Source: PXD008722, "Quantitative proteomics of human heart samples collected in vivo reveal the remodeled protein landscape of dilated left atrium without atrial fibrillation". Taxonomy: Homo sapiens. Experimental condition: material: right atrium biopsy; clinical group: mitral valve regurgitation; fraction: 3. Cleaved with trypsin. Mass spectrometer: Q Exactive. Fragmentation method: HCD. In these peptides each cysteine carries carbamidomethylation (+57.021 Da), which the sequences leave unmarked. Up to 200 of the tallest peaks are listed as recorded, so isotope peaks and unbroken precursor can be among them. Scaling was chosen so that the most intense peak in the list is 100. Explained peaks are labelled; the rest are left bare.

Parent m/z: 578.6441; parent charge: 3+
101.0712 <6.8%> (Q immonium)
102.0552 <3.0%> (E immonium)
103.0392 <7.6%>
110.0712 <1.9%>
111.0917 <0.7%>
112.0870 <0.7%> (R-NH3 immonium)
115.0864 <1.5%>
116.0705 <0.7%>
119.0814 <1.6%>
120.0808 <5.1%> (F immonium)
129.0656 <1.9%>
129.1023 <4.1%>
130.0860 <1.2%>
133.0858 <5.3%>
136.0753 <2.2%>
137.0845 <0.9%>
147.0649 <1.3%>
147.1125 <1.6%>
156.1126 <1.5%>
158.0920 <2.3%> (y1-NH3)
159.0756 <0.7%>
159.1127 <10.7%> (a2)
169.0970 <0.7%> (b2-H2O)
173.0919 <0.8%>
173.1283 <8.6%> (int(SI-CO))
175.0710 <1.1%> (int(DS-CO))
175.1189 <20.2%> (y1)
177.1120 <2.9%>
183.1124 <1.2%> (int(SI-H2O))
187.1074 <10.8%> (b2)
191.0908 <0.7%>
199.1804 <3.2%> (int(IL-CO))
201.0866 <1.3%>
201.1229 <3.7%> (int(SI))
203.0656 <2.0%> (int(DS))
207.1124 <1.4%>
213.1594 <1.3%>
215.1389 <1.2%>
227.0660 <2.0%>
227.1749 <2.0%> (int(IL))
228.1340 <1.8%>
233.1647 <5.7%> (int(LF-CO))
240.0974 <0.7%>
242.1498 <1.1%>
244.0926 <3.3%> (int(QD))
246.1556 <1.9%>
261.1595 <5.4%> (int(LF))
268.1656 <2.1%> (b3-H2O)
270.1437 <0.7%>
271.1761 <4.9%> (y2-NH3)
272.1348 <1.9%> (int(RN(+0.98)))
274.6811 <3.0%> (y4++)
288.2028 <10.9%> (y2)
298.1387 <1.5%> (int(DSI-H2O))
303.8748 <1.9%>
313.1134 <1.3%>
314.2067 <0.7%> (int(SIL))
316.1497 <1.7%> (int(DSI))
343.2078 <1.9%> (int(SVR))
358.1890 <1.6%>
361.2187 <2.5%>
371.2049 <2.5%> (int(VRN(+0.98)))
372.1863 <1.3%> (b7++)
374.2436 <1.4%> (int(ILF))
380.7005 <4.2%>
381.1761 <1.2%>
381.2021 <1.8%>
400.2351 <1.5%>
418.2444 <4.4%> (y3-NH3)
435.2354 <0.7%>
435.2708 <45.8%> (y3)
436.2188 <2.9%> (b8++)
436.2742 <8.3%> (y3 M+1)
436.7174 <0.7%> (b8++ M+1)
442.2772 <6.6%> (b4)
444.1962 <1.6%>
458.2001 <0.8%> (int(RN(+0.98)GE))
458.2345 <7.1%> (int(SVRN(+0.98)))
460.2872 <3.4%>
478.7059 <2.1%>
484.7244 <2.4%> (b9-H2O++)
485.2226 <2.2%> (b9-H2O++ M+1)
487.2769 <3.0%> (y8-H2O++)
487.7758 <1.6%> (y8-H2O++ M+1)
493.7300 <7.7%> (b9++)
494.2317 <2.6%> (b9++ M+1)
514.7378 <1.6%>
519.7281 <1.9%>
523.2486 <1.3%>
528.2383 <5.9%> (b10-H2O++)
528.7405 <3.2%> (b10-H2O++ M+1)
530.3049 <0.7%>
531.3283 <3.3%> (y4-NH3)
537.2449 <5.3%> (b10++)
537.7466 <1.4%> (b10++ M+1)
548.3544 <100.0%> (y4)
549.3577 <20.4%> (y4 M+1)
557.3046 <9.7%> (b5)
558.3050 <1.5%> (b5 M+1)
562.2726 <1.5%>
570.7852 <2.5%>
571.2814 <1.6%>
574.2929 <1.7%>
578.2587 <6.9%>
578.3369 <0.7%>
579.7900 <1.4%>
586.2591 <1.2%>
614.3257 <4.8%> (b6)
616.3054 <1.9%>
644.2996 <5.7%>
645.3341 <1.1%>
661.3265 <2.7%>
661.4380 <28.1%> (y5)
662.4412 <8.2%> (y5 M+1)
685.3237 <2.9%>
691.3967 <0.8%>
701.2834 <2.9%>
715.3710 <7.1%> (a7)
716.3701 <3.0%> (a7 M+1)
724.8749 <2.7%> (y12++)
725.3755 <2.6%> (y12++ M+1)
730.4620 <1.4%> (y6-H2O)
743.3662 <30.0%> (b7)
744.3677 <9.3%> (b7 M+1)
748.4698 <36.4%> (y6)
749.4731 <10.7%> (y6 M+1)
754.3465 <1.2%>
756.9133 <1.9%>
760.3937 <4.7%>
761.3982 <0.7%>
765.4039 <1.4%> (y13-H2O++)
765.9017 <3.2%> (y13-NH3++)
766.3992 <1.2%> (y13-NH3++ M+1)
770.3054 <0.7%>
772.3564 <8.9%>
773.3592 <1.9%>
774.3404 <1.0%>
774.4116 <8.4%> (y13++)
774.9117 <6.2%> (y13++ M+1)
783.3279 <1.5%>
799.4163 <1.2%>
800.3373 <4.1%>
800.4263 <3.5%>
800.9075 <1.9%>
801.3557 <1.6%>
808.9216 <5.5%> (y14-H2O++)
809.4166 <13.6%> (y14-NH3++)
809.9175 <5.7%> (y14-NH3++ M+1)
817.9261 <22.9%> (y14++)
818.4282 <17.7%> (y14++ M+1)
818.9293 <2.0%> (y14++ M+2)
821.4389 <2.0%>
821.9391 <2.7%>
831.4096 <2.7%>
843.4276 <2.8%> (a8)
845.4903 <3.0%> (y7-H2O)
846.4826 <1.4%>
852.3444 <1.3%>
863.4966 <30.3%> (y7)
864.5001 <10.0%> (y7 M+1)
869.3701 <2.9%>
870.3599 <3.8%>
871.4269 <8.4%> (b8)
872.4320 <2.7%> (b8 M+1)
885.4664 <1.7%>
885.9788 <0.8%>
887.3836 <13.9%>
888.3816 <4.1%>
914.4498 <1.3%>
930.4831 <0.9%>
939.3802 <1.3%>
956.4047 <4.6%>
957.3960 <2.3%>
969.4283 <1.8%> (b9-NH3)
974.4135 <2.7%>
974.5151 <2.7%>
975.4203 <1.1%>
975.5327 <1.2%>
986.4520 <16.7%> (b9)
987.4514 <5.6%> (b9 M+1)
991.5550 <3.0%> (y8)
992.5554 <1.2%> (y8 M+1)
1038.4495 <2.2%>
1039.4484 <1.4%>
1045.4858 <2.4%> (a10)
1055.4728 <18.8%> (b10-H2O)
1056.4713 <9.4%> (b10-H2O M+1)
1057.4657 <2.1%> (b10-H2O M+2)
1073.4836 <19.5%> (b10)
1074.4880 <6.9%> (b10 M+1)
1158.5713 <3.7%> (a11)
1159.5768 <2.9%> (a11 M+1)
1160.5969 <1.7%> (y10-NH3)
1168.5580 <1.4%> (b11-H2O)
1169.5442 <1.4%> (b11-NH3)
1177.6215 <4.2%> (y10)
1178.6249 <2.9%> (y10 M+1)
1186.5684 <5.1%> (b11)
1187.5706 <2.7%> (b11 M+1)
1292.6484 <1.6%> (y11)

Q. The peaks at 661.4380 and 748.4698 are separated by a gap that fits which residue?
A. Here the gap is 87.0318, a match for serine (S) with its residue mass of 87.0320.

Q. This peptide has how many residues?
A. Residue count: 15.

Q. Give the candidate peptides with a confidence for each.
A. VSVRN(+0.98)GEQDSILFIR
Assignment confidence: very high
Lower-ranked matches: none found

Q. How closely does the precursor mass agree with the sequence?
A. The m/z calculates to 578.6442, so the error is -0.2 ppm.

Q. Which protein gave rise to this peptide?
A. Myosin-binding protein H-like (MYBPHL, A2RUH7), residues 99 to 113.

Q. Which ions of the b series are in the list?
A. b2, b4, b5, b6, b7, b8, b9, b10 and b11.

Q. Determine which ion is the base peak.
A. For m/z 548.3544, the assignment is y4: the last 4 residues (LFIR), charge 1+.